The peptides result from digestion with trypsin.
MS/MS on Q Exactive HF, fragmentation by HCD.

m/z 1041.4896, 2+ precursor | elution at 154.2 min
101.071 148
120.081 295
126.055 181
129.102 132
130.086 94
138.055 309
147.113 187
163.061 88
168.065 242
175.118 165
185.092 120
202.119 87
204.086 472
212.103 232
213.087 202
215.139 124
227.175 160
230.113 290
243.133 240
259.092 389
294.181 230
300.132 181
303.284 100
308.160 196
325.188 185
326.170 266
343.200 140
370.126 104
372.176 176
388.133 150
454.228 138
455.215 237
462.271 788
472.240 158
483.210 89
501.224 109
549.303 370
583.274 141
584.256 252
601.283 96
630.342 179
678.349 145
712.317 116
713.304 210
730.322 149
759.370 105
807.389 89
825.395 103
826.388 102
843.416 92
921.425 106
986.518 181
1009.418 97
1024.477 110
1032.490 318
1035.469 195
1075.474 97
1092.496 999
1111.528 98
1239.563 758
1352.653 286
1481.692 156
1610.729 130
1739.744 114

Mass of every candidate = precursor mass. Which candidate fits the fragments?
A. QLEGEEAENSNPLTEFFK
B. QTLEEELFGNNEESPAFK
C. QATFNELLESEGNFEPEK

QTLEEELFGNNEESPAFK, listed as B. Matched fragment ions of the b and y series: 2 for A, 19 for B and 1 for C.

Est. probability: 0.99
Ions assigned: a1+ at 101.07, immonium F at 120.08, y1-H2O+ at 129.10, y1-NH3+ at 130.09, y1+ at 147.11, internal SP at 185.09, a2+ at 202.12, b2-H2O+ at 212.10, b2-NH3+ at 213.09, internal TL at 215.14, b2+ at 230.11, internal LE at 243.13, internal EE at 259.09, y2+ at 294.18, b3-H2O+ at 325.19, b3-NH3+ at 326.17, b3+ at 343.20, internal EEE-H2O at 370.13, internal LEE at 372.18, internal EEE at 388.13, b4-H2O+ at 454.23, b4-NH3+ at 455.22, y4+ at 462.27, b4+ at 472.24, y5+ at 549.30, b5-H2O+ at 583.27, b5-NH3+ at 584.26, b5+ at 601.28, y6+ at 678.35, b6-H2O+ at 712.32, b6-NH3+ at 713.30, b6+ at 730.32, y7+ at 807.39, b7-H2O+ at 825.40, b7-NH3+ at 826.39, b7+ at 843.42, y8+ at 921.43, prec-H2O++ at 1032.49, y9+ at 1035.47, y10-NH3+ at 1075.47, y10+ at 1092.50, y11+ at 1239.56, y12+ at 1352.65, y13+ at 1481.69, y14+ at 1610.73